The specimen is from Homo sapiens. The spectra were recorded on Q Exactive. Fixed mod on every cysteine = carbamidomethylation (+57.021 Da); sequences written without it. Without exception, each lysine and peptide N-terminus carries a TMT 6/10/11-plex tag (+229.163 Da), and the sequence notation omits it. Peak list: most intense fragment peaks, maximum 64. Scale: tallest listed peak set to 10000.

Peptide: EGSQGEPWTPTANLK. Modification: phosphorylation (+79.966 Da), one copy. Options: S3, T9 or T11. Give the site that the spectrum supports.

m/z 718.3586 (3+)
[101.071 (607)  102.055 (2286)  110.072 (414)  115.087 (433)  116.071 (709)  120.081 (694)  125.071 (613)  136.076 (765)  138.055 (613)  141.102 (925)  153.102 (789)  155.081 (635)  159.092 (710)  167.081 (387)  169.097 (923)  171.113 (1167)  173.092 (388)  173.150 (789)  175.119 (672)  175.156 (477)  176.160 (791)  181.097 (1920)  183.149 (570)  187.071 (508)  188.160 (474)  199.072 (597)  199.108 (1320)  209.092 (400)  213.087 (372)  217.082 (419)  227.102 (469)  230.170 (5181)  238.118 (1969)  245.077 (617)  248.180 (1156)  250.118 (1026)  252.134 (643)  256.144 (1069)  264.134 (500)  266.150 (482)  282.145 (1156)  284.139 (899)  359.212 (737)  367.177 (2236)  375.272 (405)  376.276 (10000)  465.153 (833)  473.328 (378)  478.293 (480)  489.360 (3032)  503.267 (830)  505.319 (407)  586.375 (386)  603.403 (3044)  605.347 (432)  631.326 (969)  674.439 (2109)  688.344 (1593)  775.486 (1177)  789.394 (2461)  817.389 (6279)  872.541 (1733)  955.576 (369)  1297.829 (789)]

On the basis of y5 at 775.486 and y6 at 872.541, the site that fits is T9, not T11. Fits T9, not S3: b4 at 631.326, b5 at 688.344 and b6 at 817.389. The modification sits at T9, so the peptide is EGSQGEPWT(ph)PTANLK.

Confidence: 0.99
Annotated peaks:
imm Q	101.071
imm E	102.055
int(TA-H2O)	155.081
imm W	159.092
int(PT-CO)	171.113
int(TA)	173.092
int(PT-H2O)	181.097
int(GE)	187.071
int(PT)	199.108
int(EP-H2O)	209.092
int(EP)	227.102
cleaved tag	230.170
int(PW-CO)	256.144
int(PW)	284.139
b1	359.212
y1	376.276
int(PWT(ph))	465.153
y7-H3PO4++	478.293
y2	489.360
b3	503.267
y3-NH3	586.375
y3	603.403
b4	631.326
y4	674.439
b5	688.344
y5	775.486
a6	789.394
b6	817.389
y6	872.541
y7-H3PO4	955.576